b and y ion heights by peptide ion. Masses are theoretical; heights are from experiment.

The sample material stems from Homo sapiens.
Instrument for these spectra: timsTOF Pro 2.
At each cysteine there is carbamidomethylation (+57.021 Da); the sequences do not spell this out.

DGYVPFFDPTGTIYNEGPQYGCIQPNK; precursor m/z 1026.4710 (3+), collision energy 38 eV
{"mz": 336.119, "i": 90} [b3]  {"mz": 358.208, "i": 100} [y3]  {"mz": 435.187, "i": 59} [b4]  {"mz": 486.267, "i": 61} [y4]
{"mz": 599.351, "i": 61} [y5]  {"mz": 602.793, "i": 75} [y10++]  {"mz": 631.303, "i": 41} [y11++]  {"mz": 752.846, "i": 66} [y13++]
{"mz": 816.403, "i": 39} [y7]  {"mz": 826.377, "i": 22} [b7]  {"mz": 941.404, "i": 48} [b8]  {"mz": 979.467, "i": 53} [y8]
{"mz": 1069.005, "i": 61} [y19++]  {"mz": 1204.578, "i": 18} [y10]  {"mz": 1273.586, "i": 16} [y22++]  {"mz": 1297.574, "i": 38} [b12]
{"mz": 1322.113, "i": 50} [y23++]  {"mz": 1390.642, "i": 50} [y12]

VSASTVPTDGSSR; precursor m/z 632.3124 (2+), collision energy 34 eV
{"mz": 258.145, "i": 47} [b3]  {"mz": 262.151, "i": 40} [y2]  {"mz": 446.225, "i": 47} [b5]  {"mz": 545.293, "i": 40} [b6]
{"mz": 622.279, "i": 19} [y6]  {"mz": 719.332, "i": 100} [y7]  {"mz": 818.400, "i": 43} [y8]  {"mz": 919.448, "i": 28} [y9]
{"mz": 1002.474, "i": 30} [b11]  {"mz": 1006.480, "i": 21} [y10]  {"mz": 1077.517, "i": 20} [y11]

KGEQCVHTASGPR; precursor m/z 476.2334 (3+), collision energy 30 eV
{"mz": 315.166, "i": 26} [b3]  {"mz": 329.193, "i": 25} [y3]  {"mz": 363.188, "i": 100} [y7++]  {"mz": 412.722, "i": 45} [y8++]
{"mz": 416.225, "i": 34} [y4]  {"mz": 420.195, "i": 44} [b7++]  {"mz": 487.262, "i": 27} [y5]  {"mz": 506.237, "i": 10} [b9++]
{"mz": 588.310, "i": 69} [y6]  {"mz": 603.255, "i": 7} [b5]  {"mz": 621.288, "i": 32} [y11++]  {"mz": 649.799, "i": 31} [y12++]
{"mz": 702.324, "i": 33} [b6]  {"mz": 725.369, "i": 65} [y7]  {"mz": 824.437, "i": 49} [y8]  {"mz": 839.383, "i": 46} [b7]
{"mz": 984.468, "i": 34} [y9]

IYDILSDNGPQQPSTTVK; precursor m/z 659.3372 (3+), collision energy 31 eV
{"mz": 277.155, "i": 28} [b2]  {"mz": 347.229, "i": 37} [y3]  {"mz": 392.182, "i": 28} [b3]  {"mz": 448.277, "i": 27} [y4]
{"mz": 493.269, "i": 20} [y9++]  {"mz": 505.266, "i": 35} [b4]  {"mz": 521.780, "i": 34} [y10++]  {"mz": 535.309, "i": 44} [y5]
{"mz": 618.350, "i": 15} [b5]  {"mz": 632.361, "i": 100} [y6]  {"mz": 636.315, "i": 18} [y12++]  {"mz": 679.831, "i": 29} [y13++]
{"mz": 760.420, "i": 14} [y7]  {"mz": 792.915, "i": 36} [y15++]  {"mz": 888.479, "i": 22} [y8]  {"mz": 985.531, "i": 28} [y9]
{"mz": 991.473, "i": 8} [b9]  {"mz": 1156.596, "i": 16} [y11]

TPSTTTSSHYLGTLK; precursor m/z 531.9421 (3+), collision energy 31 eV
{"mz": 260.197, "i": 46} [y2]  {"mz": 286.140, "i": 50} [b3]  {"mz": 416.240, "i": 53} [y7++]  {"mz": 418.266, "i": 33} [y4]
{"mz": 459.756, "i": 39} [y8++]  {"mz": 488.235, "i": 33} [b5]  {"mz": 531.350, "i": 39} [y5]  {"mz": 532.238, "i": 25} [b10++]
{"mz": 553.796, "i": 98} [y10++]  {"mz": 604.320, "i": 100} [y11++]  {"mz": 617.291, "i": 25} [b12++]  {"mz": 654.843, "i": 58} [y12++]
{"mz": 667.815, "i": 46} [b13++]  {"mz": 676.315, "i": 35} [b7]  {"mz": 694.413, "i": 36} [y6]  {"mz": 698.359, "i": 41} [y13++]
{"mz": 746.886, "i": 54} [y14++]  {"mz": 763.347, "i": 23} [b8]  {"mz": 831.472, "i": 32} [y7]  {"mz": 918.504, "i": 43} [y8]
{"mz": 1005.536, "i": 35} [y9]  {"mz": 1106.584, "i": 20} [y10]  {"mz": 1207.632, "i": 21} [y11]

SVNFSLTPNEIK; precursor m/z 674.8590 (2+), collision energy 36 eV
{"mz": 260.197, "i": 18} [y2]  {"mz": 301.151, "i": 44} [b3]  {"mz": 389.239, "i": 28} [y3]  {"mz": 448.219, "i": 12} [b4]
{"mz": 503.282, "i": 20} [y4]  {"mz": 535.251, "i": 25} [b5]  {"mz": 600.335, "i": 100} [y5]  {"mz": 648.335, "i": 34} [b6]
{"mz": 701.383, "i": 73} [y6]  {"mz": 749.383, "i": 19} [b7]  {"mz": 814.467, "i": 66} [y7]  {"mz": 846.436, "i": 13} [b8]
{"mz": 901.499, "i": 83} [y8]  {"mz": 1048.567, "i": 31} [y9]  {"mz": 1089.521, "i": 7} [b10]  {"mz": 1162.610, "i": 30} [y10]

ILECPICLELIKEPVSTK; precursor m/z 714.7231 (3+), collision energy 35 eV
{"mz": 531.314, "i": 65} [y5]  {"mz": 813.960, "i": 100} [y14++]  {"mz": 893.976, "i": 87} [y15++]  {"mz": 901.535, "i": 83} [y8]
{"mz": 1014.619, "i": 56} [y9]

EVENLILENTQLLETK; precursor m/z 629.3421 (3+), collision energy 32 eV
{"mz": 248.160, "i": 62} [y2]  {"mz": 377.203, "i": 100} [y3]  {"mz": 472.204, "i": 46} [b4]  {"mz": 490.287, "i": 51} [y4]
{"mz": 585.288, "i": 81} [b5]  {"mz": 594.827, "i": 67} [y10++]  {"mz": 603.371, "i": 61} [y5]  {"mz": 698.372, "i": 56} [b6]
{"mz": 731.430, "i": 50} [y6]  {"mz": 811.456, "i": 41} [b7]  {"mz": 832.477, "i": 64} [y7]  {"mz": 946.520, "i": 39} [y8]

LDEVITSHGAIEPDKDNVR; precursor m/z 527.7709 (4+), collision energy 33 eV
{"mz": 388.230, "i": 76} [y3]  {"mz": 422.220, "i": 64} [y7++]  {"mz": 448.230, "i": 32} [b8++]  {"mz": 503.257, "i": 30} [y4]
{"mz": 607.312, "i": 65} [y11++]  {"mz": 631.352, "i": 100} [y5]  {"mz": 675.842, "i": 32} [y12++]  {"mz": 719.358, "i": 44} [y13++]
{"mz": 746.379, "i": 36} [y6]  {"mz": 769.882, "i": 57} [y14++]  {"mz": 826.424, "i": 52} [y15++]  {"mz": 843.432, "i": 30} [y7]
{"mz": 972.474, "i": 40} [y8]  {"mz": 1085.559, "i": 27} [y9]  {"mz": 1213.617, "i": 24} [y11]

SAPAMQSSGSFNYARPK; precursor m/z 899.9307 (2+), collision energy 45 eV
{"mz": 256.129, "i": 100} [b3]  {"mz": 327.166, "i": 60} [b4]  {"mz": 400.267, "i": 13} [y3]  {"mz": 471.304, "i": 55} [y4]
{"mz": 586.265, "i": 40} [b6]  {"mz": 634.367, "i": 39} [y5]  {"mz": 748.410, "i": 39} [y6]  {"mz": 895.478, "i": 33} [y7]
{"mz": 904.383, "i": 21} [b10]  {"mz": 982.510, "i": 32} [y8]  {"mz": 1039.532, "i": 9} [y9]  {"mz": 1126.564, "i": 26} [y10]
{"mz": 1213.596, "i": 38} [y11]  {"mz": 1341.655, "i": 24} [y12]  {"mz": 1472.695, "i": 43} [y13]

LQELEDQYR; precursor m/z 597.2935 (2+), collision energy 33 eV
{"mz": 242.150, "i": 45} [b2]  {"mz": 371.193, "i": 81} [b3]  {"mz": 484.277, "i": 45} [b4]  {"mz": 581.268, "i": 100} [y4]
{"mz": 710.310, "i": 46} [y5]  {"mz": 823.394, "i": 47} [y6]  {"mz": 952.437, "i": 69} [y7]

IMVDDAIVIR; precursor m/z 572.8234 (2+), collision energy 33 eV
{"mz": 245.132, "i": 34} [b2]  {"mz": 344.200, "i": 42} [b3]  {"mz": 387.271, "i": 34} [y3]  {"mz": 459.227, "i": 23} [b4]
{"mz": 500.355, "i": 34} [y4]  {"mz": 571.393, "i": 43} [y5]  {"mz": 645.291, "i": 10} [b6]  {"mz": 686.420, "i": 30} [y6]
{"mz": 758.375, "i": 30} [b7]  {"mz": 801.446, "i": 63} [y7]  {"mz": 900.515, "i": 100} [y8]  {"mz": 1031.555, "i": 19} [y9]